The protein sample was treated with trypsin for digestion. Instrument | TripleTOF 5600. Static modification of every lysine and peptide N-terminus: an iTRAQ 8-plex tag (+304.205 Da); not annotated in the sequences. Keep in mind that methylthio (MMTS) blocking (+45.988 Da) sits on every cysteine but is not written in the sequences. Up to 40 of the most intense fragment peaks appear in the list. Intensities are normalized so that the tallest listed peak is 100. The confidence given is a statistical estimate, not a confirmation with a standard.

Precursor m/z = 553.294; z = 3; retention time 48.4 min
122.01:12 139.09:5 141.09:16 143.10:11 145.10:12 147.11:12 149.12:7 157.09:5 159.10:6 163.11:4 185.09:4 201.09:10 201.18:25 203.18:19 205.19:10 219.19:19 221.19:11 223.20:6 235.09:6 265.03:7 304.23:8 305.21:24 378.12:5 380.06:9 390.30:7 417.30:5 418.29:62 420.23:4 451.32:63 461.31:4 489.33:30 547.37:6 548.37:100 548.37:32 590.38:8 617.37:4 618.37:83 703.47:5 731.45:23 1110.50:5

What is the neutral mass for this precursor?
It comes to 1656.860 Da, via (m/z − 1.00728) × 3.

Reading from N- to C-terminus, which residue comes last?
K, lysine.

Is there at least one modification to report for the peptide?
Nope.

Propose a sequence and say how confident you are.
IAELCDDPK (confidence 99%)

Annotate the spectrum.
201.09: int(AE)
265.03: int(CD)
305.21: cleaved tag
380.06: int(CDD)
390.30: a1
418.29: b1
451.32: y1
489.33: b2
548.37: y2
590.38: a3
618.37: b3
731.45: b4
1110.50: b7

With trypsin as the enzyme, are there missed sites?
Missed cleavages: none.

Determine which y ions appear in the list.
y1 and y2.

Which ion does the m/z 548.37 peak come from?
m/z 548.37 is labelled y2, which refers to the last 2 residues (PK), charge 1+.